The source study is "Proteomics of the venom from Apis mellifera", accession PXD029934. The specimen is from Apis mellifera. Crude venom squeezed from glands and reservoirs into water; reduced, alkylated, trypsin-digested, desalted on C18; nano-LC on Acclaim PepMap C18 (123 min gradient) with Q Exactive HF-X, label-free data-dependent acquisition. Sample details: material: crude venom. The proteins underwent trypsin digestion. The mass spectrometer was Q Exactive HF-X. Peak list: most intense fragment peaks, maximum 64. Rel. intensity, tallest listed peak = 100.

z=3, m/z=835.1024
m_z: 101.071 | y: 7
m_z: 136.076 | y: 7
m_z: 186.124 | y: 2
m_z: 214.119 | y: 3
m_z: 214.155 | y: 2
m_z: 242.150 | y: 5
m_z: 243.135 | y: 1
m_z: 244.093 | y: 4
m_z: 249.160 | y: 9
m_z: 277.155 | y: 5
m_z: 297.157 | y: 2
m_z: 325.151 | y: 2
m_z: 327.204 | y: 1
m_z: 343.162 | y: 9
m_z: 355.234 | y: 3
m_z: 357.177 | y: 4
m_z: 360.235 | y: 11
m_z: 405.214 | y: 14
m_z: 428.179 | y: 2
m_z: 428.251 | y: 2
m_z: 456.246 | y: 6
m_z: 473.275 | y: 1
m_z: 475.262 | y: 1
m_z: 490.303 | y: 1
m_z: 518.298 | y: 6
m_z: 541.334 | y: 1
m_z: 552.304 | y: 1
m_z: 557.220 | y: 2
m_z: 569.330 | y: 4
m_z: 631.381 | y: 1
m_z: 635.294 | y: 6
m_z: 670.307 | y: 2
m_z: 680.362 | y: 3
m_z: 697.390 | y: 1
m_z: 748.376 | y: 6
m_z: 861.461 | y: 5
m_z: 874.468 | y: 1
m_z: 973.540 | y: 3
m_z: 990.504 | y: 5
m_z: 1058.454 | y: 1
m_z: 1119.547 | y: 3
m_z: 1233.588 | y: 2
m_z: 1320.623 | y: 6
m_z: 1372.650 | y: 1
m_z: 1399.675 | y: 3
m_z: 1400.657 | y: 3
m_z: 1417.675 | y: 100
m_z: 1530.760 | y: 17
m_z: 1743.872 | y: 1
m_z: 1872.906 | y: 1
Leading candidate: YLQLIENVIPSNEELIC(cam)DK(cam)R
Confidence in the match: 70%
Neutral mass: 2502.285 Da
Ions assigned:
Q immonium 101.071
Y immonium 136.076
NV-CO internal 186.124
NV internal 214.119
LQ-CO internal 214.155
LQ internal 242.150
IE internal 243.135
EN internal 244.093
a2 249.160
b2 277.155
ENV-H2O internal 325.151
NVI internal 327.204
ENV internal 343.162
LQL internal 355.234
IEN internal 357.177
y2 360.235
b3 405.214
PSNE internal 428.179
IENV internal 456.246
y3 475.262
a4 490.303
b4 518.298
PSNEE internal 557.220
b5 631.381
y4 635.294
PSNEEL internal 670.307
y5 748.376
y6 861.461
b7 874.468
b8 973.540
y7 990.504
y8 1119.547
y9 1233.588
y10 1320.623
y11-H2O 1399.675
y11-NH3 1400.657
y11 1417.675
y12 1530.760
y14 1743.872
y15 1872.906